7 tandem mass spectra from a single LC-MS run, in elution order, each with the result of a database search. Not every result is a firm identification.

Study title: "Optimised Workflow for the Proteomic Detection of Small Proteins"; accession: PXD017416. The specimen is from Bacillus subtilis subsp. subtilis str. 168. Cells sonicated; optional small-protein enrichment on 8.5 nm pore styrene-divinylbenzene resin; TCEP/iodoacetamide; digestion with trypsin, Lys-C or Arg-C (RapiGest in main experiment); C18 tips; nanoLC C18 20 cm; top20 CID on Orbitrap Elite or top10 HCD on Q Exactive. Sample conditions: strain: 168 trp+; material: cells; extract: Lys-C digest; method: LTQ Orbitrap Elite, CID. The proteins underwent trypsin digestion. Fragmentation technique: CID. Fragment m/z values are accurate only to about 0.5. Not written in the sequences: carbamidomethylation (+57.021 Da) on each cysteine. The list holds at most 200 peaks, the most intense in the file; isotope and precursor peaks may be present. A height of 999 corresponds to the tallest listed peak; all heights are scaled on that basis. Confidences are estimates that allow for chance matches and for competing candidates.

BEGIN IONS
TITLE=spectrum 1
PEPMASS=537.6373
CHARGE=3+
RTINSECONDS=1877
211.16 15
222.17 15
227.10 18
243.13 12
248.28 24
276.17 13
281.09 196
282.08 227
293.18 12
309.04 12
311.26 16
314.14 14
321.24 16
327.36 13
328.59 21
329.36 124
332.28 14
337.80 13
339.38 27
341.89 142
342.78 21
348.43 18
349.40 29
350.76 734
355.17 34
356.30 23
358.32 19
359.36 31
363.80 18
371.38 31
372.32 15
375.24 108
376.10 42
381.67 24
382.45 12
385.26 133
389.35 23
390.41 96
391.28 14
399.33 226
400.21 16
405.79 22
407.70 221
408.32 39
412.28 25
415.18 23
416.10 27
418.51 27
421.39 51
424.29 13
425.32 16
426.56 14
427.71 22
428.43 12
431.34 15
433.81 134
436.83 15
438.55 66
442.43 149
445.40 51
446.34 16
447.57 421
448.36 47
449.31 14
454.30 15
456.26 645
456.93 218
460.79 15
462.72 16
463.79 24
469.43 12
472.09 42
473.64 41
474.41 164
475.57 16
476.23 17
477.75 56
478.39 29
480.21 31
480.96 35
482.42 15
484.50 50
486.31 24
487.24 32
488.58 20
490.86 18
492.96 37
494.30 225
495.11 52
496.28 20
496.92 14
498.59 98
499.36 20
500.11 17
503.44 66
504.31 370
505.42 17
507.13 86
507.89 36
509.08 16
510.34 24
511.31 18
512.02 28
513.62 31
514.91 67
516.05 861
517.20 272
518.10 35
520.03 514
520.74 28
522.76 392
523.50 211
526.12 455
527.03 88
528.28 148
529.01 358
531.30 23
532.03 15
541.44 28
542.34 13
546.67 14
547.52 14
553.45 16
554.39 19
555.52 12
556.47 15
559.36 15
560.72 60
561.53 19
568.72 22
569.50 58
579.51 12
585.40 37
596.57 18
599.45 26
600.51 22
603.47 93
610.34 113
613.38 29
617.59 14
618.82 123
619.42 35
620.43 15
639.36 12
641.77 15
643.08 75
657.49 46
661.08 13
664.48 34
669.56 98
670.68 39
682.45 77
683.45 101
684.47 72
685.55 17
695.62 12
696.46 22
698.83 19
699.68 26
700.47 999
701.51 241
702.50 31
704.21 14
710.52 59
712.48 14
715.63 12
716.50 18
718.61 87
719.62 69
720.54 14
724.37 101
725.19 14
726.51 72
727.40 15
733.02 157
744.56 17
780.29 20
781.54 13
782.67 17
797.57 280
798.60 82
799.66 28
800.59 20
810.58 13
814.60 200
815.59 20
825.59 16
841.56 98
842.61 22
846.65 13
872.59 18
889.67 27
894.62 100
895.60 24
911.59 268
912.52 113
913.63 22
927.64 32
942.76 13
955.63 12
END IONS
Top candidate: LTRGLGAGANPEVGK(carb)K
P(correct): 0.90
Close rivals: -
Matched intensity: 38%; Bonds covered: 10 of 15
Annotation:
  375.24 y3
  474.41 y4
  603.47 y5
  700.47 y6
  350.76 y6++
  814.60 y7
  371.38 b3
  541.44 b5
  669.56 b7
  726.51 b8
  797.57 b9
  399.33 b9++
  911.59 b10
  456.26 b10++
  618.82 b13++
  733.02 b15++
  585.40 y5-H2O
  682.45 y6-H2O
  683.45 y6-NH3
  523.50 b5-H2O
  390.41 b9-H2O++
  447.57 b10-H2O++
  475.57 y4 13C
  542.34 b5 13C
  670.68 b7 13C
  701.51 y6 13C
  727.40 b8 13C
  798.60 b9 13C
  815.59 y7 13C
  912.52 b10 13C

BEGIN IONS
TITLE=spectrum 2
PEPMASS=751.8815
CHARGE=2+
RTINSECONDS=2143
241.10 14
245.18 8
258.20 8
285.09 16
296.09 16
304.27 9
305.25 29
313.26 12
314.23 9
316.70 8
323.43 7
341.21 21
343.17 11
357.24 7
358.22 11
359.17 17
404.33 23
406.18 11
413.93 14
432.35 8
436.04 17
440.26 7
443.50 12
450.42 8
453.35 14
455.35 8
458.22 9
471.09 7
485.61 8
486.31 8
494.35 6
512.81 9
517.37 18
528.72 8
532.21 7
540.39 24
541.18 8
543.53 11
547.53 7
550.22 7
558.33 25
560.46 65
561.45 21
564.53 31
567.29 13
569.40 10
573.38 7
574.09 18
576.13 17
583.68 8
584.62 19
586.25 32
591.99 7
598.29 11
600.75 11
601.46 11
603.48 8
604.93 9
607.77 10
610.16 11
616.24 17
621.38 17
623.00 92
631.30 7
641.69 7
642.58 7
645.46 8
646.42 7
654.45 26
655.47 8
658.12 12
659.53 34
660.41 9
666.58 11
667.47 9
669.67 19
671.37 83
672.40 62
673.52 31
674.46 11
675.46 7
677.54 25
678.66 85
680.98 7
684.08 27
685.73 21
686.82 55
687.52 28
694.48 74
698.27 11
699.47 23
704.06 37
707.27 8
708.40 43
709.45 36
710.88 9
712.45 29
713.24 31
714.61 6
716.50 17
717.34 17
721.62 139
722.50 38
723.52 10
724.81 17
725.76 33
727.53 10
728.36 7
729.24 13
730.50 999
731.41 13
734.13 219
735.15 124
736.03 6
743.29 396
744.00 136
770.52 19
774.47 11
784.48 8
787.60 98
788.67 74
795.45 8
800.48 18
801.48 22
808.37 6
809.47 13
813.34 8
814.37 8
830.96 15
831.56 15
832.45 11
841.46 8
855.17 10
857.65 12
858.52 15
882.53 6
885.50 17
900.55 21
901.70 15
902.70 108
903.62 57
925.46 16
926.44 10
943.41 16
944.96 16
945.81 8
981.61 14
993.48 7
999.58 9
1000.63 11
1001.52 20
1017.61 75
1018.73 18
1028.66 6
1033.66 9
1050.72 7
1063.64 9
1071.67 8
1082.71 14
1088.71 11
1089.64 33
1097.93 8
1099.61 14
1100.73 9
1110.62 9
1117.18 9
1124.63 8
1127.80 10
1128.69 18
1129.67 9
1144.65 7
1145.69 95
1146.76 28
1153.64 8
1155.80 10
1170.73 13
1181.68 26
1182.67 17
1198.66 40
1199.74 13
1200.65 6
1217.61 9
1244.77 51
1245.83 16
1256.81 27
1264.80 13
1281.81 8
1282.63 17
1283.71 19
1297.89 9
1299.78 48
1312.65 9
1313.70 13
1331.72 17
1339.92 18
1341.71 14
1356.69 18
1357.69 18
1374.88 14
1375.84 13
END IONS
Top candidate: (carb)-SQVQDDQVRVTGK
P(correct): 0.85
Close rivals: -
Matched intensity: 25%; Bonds covered: 10 of 12
Annotation:
  305.25 y3
  404.33 y4
  560.46 y5
  659.53 y6
  787.60 y7
  902.70 y8
  1017.61 y9
  1145.69 y10
  1244.77 y11
  623.00 y11++
  1198.66 b10
  1299.78 b11
  341.21 b3-NH3
  699.47 b6-NH3
  1181.68 b10-NH3
  743.29 parent-H2O++
  561.45 y5 13C
  660.41 y6 13C
  903.62 y8 13C
  1018.73 y9 13C
  1146.76 y10 13C
  1182.67 b10-NH3 13C
  1199.74 b10 13C
  1245.83 y11 13C

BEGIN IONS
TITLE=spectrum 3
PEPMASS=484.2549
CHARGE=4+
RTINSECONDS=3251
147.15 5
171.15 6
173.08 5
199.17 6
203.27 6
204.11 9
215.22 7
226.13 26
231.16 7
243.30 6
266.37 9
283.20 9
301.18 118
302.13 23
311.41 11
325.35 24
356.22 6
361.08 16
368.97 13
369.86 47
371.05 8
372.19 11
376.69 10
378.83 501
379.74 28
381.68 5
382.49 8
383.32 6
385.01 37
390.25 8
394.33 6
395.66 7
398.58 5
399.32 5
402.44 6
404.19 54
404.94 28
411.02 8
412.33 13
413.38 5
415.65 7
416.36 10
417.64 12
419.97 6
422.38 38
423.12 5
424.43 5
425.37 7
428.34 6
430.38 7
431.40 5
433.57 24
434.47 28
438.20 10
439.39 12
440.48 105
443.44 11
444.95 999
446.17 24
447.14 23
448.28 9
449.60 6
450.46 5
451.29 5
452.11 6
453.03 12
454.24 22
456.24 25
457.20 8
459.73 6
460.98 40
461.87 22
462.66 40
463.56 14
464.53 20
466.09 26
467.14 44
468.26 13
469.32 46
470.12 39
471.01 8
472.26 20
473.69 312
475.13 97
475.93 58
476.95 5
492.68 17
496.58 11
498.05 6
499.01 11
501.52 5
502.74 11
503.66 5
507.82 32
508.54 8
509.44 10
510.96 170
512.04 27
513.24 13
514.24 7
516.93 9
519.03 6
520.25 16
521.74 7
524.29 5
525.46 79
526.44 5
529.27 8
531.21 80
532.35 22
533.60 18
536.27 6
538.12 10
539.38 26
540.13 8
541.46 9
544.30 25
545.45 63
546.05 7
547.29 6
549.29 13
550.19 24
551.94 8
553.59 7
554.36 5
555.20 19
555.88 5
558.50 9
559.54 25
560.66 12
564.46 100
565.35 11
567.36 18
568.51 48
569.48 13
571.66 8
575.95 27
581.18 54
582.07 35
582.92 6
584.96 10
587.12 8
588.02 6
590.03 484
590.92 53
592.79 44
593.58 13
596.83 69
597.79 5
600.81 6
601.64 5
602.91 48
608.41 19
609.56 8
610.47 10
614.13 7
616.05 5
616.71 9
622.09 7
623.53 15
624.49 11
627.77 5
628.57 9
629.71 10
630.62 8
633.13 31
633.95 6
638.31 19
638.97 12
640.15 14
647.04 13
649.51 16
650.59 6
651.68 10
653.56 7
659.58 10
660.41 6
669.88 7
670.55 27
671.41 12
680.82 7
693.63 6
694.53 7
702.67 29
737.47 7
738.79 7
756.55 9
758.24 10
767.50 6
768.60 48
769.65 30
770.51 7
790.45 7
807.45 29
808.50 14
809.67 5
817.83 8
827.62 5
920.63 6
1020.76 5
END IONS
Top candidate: (carb)-DIRIEHIEEPKTEPGK
P(correct): 0.55
Close rivals: -
Annotation:
  301.18 y3
  531.21 y5
  378.83 y7++
  507.82 y9++
  564.46 y10++
  670.55 b5
  807.45 b6
  525.46 b8++
  590.03 b9++
  532.35 y5 13C
  671.41 b5 13C
  808.50 b6 13C

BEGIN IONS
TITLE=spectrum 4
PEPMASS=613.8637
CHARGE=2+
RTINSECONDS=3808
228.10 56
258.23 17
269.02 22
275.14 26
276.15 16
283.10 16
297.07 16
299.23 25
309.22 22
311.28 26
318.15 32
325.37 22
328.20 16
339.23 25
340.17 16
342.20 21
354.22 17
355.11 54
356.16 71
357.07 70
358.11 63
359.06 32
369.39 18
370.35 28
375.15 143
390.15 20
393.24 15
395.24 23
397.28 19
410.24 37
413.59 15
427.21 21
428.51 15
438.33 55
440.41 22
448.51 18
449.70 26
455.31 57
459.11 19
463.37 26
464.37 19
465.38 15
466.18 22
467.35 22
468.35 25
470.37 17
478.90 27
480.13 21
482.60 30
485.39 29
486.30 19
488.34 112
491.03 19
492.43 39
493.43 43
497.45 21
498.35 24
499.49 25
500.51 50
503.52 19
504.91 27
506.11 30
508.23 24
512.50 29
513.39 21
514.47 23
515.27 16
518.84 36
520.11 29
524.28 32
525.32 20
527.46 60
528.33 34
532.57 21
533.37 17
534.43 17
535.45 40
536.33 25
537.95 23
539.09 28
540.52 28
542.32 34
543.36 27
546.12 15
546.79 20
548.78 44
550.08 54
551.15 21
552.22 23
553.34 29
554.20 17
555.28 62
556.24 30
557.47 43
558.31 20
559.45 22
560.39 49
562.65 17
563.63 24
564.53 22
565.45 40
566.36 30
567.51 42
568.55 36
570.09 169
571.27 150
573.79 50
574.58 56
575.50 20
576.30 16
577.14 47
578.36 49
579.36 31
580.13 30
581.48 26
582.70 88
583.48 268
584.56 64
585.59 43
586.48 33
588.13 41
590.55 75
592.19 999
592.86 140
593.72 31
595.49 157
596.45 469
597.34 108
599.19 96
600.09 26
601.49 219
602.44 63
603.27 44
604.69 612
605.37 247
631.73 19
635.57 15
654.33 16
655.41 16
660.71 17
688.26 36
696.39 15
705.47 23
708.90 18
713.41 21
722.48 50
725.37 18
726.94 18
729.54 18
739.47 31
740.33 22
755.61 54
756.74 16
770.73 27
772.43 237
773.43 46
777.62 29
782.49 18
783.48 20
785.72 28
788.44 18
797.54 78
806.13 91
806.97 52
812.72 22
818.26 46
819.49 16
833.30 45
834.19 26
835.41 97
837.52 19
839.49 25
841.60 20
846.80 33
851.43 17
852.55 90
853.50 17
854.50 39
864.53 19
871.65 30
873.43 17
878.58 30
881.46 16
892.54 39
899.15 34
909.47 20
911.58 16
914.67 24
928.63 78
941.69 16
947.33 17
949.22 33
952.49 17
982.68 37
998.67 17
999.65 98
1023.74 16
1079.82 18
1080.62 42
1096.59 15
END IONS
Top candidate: LNAGVK(carb)ILGNGK
P(correct): 0.85
Close rivals: -
Matched intensity: 23%; Bonds covered: 9 of 11
Annotation:
  318.15 y3
  375.15 y4
  488.34 y5
  601.49 y6
  772.43 y7
  871.65 y8
  928.63 y9
  999.65 y10
  228.10 b2
  299.23 b3
  356.16 b4
  455.31 b5
  739.47 b7
  852.55 b8
  1080.62 b11
  339.23 b4-NH3
  438.33 b5-NH3
  835.41 b8-NH3
  604.69 parent-H2O++
  602.44 y6 13C
  773.43 y7 13C
  853.50 b8 13C

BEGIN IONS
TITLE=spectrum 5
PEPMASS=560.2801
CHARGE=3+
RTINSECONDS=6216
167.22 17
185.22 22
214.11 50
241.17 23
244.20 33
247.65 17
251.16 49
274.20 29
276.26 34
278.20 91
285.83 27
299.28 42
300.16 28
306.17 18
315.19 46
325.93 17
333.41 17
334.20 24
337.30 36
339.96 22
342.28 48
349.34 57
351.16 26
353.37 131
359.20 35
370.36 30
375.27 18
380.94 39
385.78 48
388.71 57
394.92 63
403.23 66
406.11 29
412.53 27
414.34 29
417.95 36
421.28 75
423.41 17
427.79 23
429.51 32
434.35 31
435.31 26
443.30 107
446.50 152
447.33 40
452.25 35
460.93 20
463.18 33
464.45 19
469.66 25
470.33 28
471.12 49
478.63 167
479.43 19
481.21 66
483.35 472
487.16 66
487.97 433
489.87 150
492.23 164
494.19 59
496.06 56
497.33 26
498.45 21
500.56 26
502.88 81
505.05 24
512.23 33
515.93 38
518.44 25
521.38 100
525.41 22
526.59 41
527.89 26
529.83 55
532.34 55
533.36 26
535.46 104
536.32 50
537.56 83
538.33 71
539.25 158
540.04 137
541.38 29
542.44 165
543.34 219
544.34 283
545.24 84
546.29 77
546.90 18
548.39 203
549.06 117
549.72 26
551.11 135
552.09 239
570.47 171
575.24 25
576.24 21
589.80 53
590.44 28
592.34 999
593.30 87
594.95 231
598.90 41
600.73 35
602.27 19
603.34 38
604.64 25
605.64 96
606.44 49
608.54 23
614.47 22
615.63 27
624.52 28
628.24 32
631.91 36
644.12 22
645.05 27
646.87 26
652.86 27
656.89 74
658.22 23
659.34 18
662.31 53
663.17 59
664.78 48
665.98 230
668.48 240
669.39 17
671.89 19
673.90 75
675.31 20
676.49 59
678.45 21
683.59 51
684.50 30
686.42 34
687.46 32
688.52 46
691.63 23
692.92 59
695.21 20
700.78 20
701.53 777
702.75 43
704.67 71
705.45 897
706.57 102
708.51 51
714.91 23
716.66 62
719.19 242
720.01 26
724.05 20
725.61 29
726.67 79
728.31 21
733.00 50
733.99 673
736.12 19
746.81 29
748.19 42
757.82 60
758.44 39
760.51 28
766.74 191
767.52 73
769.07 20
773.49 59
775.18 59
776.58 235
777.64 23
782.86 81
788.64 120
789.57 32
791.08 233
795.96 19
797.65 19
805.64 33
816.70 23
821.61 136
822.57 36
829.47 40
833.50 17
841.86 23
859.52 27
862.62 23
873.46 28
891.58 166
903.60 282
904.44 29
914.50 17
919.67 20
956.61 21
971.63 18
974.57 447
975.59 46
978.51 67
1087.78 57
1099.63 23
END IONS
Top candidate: (carb)-ARVISMSDAINEAMK
P(correct): 0.80
Close rivals: -
Annotation:
  278.20 y2
  349.34 y3
  592.34 y5
  705.45 y6
  776.58 y7
  891.58 y8
  446.50 y8++
  489.87 y9++
  370.36 b3
  483.35 b4
  570.47 b5
  788.64 b7
  903.60 b8
  974.57 b9
  487.97 b9++
  1087.78 b10
  544.34 b10++
  665.98 b12++
  443.30 b8-H2O++
  535.46 b10-H2O++
  542.44 a5
  353.37 b3-NH3 or y6++
  701.53 b6 or b13++
  593.30 y5 13C
  706.57 y6 13C
  777.64 y7 13C
  789.57 b7 13C
  904.44 b8 13C
  975.59 b9 13C

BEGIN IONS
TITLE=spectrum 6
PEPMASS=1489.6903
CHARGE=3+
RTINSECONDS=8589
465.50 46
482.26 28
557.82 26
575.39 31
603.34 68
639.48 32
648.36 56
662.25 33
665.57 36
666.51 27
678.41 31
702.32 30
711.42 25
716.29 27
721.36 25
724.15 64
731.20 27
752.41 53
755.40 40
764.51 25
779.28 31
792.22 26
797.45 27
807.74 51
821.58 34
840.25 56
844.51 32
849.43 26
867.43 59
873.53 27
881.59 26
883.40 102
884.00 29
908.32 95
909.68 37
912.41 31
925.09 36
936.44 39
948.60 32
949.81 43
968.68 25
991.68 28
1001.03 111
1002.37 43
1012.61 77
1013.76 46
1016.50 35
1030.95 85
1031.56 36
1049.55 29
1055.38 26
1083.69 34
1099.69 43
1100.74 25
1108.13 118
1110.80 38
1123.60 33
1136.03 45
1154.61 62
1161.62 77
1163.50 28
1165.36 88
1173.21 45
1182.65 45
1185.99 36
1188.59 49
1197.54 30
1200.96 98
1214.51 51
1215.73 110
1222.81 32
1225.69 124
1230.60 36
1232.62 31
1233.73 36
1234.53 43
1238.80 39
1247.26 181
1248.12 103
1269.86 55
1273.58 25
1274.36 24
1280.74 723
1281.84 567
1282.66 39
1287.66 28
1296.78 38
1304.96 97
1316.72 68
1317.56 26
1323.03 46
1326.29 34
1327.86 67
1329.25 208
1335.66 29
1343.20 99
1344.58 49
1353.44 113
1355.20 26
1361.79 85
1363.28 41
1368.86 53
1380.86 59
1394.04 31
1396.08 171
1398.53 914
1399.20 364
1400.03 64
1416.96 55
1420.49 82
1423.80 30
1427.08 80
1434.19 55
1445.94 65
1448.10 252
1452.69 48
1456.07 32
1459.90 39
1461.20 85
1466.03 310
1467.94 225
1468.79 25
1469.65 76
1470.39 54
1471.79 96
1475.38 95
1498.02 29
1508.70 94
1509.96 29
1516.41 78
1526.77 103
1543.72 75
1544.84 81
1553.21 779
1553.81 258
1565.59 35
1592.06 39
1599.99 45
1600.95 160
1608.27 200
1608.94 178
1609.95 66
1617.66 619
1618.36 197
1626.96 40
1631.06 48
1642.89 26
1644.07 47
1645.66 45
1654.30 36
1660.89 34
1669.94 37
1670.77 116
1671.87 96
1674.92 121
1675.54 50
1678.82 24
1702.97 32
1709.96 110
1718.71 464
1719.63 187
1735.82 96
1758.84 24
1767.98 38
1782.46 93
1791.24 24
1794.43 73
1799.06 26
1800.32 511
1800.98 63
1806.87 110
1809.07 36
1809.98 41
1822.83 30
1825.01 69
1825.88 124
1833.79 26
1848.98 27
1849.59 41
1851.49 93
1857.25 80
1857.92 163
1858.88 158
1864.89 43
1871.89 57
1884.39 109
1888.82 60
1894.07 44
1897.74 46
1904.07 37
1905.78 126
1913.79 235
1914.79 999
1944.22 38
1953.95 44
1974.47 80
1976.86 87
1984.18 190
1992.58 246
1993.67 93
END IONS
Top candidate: TSMYGVLDYSDEPLVSTDYN(deam)TNPHSAVIDGLTTMVMEDRK as its M+1 isotope
P(correct): 0.55
Close rivals: TSMYGVLDYSDEPLVSTDYNTN(deam)PHSAVIDGLTTMVMEDRK as its M+1 isotope (confidence 0.35)
Annotation for the leading candidate:
  1110.80 y9
  1280.74 y11
  1396.08 y12
  1608.27 y14
  1247.26 y22++
  1304.96 y23++
  1398.53 y25++
  1553.21 y28++
  1617.66 y29++
  1718.71 y31++
  1800.32 y32++
  1200.96 y32+++
  1914.79 y34++
  1992.58 y36++
  1030.95 b9
  1361.79 b12
  1905.78 y34-H2O++
  1281.84 y11 13C

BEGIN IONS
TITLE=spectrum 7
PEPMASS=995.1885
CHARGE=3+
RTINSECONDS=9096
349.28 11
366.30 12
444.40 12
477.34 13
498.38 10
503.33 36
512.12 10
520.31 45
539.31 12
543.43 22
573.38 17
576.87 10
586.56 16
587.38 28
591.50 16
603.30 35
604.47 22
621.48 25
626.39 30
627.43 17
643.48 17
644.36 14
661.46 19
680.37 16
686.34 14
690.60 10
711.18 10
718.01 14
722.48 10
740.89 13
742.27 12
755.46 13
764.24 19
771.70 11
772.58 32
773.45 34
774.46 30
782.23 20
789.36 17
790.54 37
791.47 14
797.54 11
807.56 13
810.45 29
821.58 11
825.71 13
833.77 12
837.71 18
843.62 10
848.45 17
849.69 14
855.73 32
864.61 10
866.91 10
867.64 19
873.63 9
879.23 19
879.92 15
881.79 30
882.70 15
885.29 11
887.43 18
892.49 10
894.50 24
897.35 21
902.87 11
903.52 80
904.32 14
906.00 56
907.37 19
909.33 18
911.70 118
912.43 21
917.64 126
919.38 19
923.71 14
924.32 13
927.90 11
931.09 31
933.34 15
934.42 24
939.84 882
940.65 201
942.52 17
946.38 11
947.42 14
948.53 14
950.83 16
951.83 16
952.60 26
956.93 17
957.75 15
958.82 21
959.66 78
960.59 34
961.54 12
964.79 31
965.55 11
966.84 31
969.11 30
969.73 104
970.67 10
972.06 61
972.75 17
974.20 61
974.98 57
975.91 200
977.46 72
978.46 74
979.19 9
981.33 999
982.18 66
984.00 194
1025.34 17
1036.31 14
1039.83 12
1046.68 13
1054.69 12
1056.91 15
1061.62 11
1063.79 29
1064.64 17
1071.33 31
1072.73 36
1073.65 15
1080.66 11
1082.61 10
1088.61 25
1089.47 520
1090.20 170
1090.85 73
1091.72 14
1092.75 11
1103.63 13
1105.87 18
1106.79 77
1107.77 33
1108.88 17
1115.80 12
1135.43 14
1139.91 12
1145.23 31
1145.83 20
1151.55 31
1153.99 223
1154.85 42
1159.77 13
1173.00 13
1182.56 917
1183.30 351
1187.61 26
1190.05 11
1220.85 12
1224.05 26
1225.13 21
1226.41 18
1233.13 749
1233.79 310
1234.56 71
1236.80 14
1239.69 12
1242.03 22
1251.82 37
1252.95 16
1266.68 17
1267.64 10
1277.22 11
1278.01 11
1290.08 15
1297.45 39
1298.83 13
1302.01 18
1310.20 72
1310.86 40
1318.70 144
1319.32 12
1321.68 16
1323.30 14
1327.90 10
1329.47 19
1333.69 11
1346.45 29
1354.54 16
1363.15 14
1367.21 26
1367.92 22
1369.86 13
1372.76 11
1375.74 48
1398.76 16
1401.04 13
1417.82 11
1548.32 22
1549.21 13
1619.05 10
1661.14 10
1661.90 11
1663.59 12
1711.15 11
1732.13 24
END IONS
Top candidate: (carb)-AYNKTGEWLPAETLDVIREYFIAIK
P(correct): 0.30
Close rivals: AYNK(carb)TGEWLPAETLDVIREYFIAIK (confidence 0.10)
Annotation for the leading candidate:
  1251.82 y10
  855.73 y14++
  939.84 y16++
  1153.99 y19++
  1182.56 y20++
  1233.13 y21++
  621.48 b5
  1233.79 y10-H2O
  603.30 b5-H2O
  1088.61 b9-H2O
  1089.47 y18++ or b9-NH3
  1252.95 y10 13C